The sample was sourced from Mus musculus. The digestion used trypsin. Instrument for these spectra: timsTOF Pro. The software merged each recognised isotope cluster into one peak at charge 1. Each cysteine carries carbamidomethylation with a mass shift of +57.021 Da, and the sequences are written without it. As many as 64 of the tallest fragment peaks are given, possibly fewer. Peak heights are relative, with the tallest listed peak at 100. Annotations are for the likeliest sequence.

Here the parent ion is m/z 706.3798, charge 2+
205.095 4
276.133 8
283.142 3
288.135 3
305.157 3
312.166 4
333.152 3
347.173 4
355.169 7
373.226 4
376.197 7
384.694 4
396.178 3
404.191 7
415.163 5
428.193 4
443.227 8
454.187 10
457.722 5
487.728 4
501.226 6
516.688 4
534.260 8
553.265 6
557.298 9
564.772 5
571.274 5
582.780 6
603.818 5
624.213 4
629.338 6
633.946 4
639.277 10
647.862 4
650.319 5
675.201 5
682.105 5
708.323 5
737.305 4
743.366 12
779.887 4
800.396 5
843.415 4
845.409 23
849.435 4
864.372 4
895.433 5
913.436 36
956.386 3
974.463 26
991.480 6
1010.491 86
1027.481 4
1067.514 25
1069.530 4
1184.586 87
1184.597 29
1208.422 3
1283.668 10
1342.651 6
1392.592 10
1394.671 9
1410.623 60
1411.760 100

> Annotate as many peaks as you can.
y3-NH3+: 312.17
y4+: 443.23
y9++: 487.73
y6+: 629.34
y8+: 845.41
y9+: 974.46
y10-H2O+: 1069.53
y11+: 1184.59
y12+: 1283.67

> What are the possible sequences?
KVPLESESVNPGR
Probability correct: 99%
Alternatives: none found

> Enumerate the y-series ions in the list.
y4, y6, y8, y9, y11 and y12.

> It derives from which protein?
UBX domain-containing protein 11 (Ubxn11, Q9D572), residues 13 to 25.

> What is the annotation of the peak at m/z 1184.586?
m/z 1184.586: y11+, the last 11 residues (PLESESVNPGR), charge 1+.

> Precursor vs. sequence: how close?
Since the calculated m/z is 706.3806, the error works out to -1.2 ppm.